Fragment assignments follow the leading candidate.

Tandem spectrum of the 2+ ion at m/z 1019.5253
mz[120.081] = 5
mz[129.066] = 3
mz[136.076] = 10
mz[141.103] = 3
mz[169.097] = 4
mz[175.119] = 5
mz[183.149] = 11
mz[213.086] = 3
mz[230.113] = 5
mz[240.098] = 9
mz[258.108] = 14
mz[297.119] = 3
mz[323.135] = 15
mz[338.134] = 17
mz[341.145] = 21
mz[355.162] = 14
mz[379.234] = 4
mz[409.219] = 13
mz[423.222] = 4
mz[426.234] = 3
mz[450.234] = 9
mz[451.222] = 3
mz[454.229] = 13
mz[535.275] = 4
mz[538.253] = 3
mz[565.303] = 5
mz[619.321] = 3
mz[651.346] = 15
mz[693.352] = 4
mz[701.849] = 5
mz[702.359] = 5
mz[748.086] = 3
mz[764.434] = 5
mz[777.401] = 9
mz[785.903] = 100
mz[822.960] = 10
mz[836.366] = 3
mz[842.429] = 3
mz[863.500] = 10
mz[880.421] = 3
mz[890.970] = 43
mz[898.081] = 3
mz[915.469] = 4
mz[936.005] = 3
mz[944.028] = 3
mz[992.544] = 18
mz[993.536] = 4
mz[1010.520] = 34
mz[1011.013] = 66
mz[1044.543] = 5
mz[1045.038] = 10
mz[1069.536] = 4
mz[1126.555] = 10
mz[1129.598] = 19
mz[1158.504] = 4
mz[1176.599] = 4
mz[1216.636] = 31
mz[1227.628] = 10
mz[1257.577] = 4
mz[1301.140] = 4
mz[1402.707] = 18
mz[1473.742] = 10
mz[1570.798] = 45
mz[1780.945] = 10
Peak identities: y13 2+ 785.903, prec-NH3 2+ 1011.013, y13 1570.798, y15 2+ 890.970, prec-H2O 2+ 1010.520, y10 1216.636, y9 1129.598, y11 1402.707, y8 992.544, b3-NH3 338.134, y5 651.346, b3 355.162, b2 258.108, y3 409.219, y15 1780.945, y7 863.500, y12 1473.742, b4-H2O 450.234, b2-H2O 240.098, y13-NH3 2+ 777.401, y1 175.119, a2 230.113, y6 764.434, b5 565.303, immonium F 120.081, y11 2+ 701.849, b11-NH3 1257.577, b10-NH3 1158.504, int(PA) 169.097, int(PLPA) 379.234, y11-NH3 2+ 693.352, y4 538.253, int(PA-CO) 141.103, b4-NH3 451.222
Candidate peptides:
#1 QEPLPAWSHEVILESFR, 0.99
Theoretical neutral mass: 2037.0320 Da
Intensity explained: 75%
Bond coverage: 14 of 16
Protein: Protein ABHD15 (ABHD15, Q6UXT9)
Position in protein: 397-413
Taxon: Homo sapiens
Precursor neutral mass: 2037.036 Da
Order not fixed by the main ion series: Q1-E2, S15-F16

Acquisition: The biological material was derived from Homo sapiens. The peptides result from digestion with trypsin. The peptide ions were fragmented by HCD.